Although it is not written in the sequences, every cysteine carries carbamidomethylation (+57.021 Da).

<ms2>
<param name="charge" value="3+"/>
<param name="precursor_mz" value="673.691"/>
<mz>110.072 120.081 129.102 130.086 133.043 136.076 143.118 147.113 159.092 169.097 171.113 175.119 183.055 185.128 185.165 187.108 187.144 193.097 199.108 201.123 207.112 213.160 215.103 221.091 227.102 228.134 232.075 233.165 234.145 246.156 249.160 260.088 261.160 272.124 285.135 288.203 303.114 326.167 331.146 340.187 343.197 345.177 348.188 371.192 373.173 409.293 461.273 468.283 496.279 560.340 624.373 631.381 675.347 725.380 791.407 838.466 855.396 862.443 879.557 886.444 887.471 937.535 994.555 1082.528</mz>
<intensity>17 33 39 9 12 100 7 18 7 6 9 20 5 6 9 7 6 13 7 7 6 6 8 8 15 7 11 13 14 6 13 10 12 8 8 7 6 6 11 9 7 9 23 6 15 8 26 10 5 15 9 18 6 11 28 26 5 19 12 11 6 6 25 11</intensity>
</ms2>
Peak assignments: 147.11 y1, 234.15 y2, 348.19 y3, 461.27 y4, 560.34 y5, 631.38 y6, 791.41 y7, 862.44 y8, 1082.53 y10, 215.10 b2, 272.12 b3, 371.19 b4, 725.38 b7, 838.47 b8, 937.54 b9, 994.56 b10, 129.10 y1-H2O, 130.09 y1-NH3, 187.11 a2, 343.20 a4, 143.12 int AV-CO, 171.11 int AV, 185.17 int IV-CO, 193.10 int GY-CO, 199.11 int PE-CO, 213.16 int IV, 221.09 int GY, 227.10 int PE, 228.13 int LN, 232.08 int AC, 303.11 int ACA, 331.15 int CAV, 340.19 int PEI, 468.28 int KPEI, 496.28 int PEIVG, 133.04 immonium C(cam), 136.08 immonium Y
Sequence: VN[+0.9840]GVKPEIVGYACAVLNSK
Assignment confidence: 98%
Mods: deamidation on N2
Calculated monoisotopic mass: 2018.0507 Da
Intensity explained: 68%
Cleavages seen: 15 of 18
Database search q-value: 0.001
Neutral mass: 2018.051 Da

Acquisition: Species in the dataset: Spodoptera frugiperda and Trichoplusia ni. Sample conditions: strain: Sf21; material: cells; extract: tryptic peptides, high pH reversed-phase prefractionated; method: MaxQuant Andromeda peak list, HCD FTMS. Enzyme: trypsin. These are deconvoluted peaks, so an ion of higher charge, the precursor included, can appear at its 1+ m/z.